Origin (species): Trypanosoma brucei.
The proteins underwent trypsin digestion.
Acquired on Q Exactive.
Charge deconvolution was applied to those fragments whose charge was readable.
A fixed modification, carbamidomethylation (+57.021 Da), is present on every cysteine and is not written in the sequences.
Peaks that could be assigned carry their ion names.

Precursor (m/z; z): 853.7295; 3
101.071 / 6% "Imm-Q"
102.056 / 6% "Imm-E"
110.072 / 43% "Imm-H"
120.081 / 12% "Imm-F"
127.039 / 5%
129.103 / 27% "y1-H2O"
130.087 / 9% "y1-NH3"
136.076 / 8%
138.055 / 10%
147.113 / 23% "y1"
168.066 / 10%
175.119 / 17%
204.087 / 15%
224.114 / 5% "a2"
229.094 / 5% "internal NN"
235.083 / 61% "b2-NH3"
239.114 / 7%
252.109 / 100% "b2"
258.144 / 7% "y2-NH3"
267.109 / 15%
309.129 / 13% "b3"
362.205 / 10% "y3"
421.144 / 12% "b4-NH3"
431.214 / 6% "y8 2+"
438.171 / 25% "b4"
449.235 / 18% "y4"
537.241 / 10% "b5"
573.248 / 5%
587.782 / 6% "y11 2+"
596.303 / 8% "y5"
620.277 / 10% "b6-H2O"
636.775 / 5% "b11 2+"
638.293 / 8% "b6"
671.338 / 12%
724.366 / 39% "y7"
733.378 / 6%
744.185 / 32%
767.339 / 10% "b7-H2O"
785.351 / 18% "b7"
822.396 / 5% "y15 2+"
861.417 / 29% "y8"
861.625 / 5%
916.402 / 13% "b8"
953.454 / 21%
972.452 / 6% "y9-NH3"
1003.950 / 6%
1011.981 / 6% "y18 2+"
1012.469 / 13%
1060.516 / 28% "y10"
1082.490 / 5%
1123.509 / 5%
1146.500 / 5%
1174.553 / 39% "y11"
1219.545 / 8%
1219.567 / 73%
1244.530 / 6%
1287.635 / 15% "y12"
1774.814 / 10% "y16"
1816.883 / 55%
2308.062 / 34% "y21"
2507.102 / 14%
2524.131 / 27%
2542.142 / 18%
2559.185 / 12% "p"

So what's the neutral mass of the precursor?
Using (m/z − 1.00728) × 3, the mass is 2558.167 Da.

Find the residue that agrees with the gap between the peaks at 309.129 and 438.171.
Difference 129.042, in line with glutamate (E) (residue mass 129.043).

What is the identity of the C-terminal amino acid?
Lysine, K.

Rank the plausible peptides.
  NHGEVTFMNNQLNAQHGAFSSQK (99%)

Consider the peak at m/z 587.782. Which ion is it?
The peak at m/z 587.782 comes from y11 2+, that is, the last 11 residues (NAQHGAFSSQK), charge 2+.

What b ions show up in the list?
b2, b3, b4, b5, b6, b7, b8 and b11.

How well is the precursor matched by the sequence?
Referenced to the computed m/z of 853.7313, the error is -2.1 ppm.

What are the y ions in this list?
y1, y3, y4, y5, y7, y8, y10, y11, y12, y15, y16, y18 and y21.